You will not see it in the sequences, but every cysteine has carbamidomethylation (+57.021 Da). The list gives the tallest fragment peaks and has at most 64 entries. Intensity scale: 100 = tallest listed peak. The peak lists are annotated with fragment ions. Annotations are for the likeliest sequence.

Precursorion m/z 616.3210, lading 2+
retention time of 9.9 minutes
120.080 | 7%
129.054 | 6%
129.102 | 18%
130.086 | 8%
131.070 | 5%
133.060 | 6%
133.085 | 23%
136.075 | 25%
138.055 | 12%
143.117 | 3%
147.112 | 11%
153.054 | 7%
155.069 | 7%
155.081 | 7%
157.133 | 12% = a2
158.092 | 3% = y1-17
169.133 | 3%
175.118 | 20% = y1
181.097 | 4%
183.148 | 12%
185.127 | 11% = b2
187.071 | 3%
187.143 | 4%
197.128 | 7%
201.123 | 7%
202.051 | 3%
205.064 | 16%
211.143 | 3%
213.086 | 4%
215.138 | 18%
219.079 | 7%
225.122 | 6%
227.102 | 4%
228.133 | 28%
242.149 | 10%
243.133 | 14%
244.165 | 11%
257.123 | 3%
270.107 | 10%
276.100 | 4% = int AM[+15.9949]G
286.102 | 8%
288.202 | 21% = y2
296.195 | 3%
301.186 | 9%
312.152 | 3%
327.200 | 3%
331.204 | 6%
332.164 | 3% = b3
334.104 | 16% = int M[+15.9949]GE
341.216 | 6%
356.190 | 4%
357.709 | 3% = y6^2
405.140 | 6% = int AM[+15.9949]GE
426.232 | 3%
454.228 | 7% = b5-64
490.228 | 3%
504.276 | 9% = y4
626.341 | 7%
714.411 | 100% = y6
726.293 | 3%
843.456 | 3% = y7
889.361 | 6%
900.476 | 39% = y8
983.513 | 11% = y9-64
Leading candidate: LAM[+15.9949]GEPISEIR [almost certain, 99%]
Molecular formula: C52H90N14O18S
Precursor mass error: -0.3 ppm
Matched intensity: 41%
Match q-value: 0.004
Neutral mass: 1230.627 Da

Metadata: Digestion protease: trypsin. The spectra come from Q Exactive HF, and fragmentation was by HCD.